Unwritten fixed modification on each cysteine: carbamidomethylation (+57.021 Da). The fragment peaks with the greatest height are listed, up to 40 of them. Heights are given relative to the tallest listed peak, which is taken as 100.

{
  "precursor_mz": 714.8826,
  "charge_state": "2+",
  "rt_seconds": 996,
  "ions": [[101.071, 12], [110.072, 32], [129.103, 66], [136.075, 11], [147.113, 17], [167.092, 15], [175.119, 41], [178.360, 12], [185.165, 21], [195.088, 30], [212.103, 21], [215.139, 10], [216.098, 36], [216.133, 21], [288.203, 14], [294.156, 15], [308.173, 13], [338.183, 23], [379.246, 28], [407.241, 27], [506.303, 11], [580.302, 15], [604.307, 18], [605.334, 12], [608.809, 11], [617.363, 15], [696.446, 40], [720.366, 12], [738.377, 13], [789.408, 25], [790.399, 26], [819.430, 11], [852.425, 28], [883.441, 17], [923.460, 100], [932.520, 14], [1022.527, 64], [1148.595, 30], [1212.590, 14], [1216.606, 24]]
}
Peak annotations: 175.12 y1 +R; 338.18 y2 +Y; 738.38 y6; 852.43 y7 +N; 923.46 y8 +A; 1022.53 y9 +V; 1216.61 y11 +GH; 608.81 y11++; 407.24 b4; 506.30 b5 +V; 720.37 y6-H2O; 185.17 a2; 379.25 a4; 167.09 int. GH-CO; 195.09 int. GH; 294.16 int. GHV; 308.17 int. IGH; 110.07 Imm-H; 136.08 Imm-Y
ID: VIGHVANASLEYR (99%)
Modified residues: none
Molecular formula: C63H101N19O19
Theoretical neutral mass: 1427.7521 Da
Precursor error: -1.0 ppm
Intensity explained: 54%
Organism: Vibrio cholerae
Measured neutral mass: 1427.751 Da
Order not shown by the fragments: V1-I2, G3-H4, A8-E11

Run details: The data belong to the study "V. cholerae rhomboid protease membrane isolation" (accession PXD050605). The sample analysed here came from Vibrio cholerae O1 biovar El Tor str. N16961. Recorded for this sample: strain: N16961; material: membrane fraction; fraction: gel band 10. Cleaved with trypsin. Instrument | Orbitrap Fusion Lumos.